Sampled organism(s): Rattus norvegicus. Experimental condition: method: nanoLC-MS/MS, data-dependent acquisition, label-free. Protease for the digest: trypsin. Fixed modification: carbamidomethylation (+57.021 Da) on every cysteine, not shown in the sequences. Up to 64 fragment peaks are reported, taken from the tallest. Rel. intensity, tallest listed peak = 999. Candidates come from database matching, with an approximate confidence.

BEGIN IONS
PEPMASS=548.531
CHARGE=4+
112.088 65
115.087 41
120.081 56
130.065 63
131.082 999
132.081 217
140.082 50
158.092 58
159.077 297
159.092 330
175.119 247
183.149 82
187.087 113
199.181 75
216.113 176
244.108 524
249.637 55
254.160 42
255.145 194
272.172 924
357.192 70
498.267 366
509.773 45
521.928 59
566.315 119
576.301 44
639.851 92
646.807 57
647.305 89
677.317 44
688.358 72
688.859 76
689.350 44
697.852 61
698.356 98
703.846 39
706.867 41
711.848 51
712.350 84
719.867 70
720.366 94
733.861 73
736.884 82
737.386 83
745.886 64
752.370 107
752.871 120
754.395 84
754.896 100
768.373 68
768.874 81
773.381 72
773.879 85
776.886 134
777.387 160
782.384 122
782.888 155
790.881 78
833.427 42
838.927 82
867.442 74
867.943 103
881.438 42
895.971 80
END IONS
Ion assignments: no assignments
First choice: no reliable match
Neutral mass: 2190.095 Da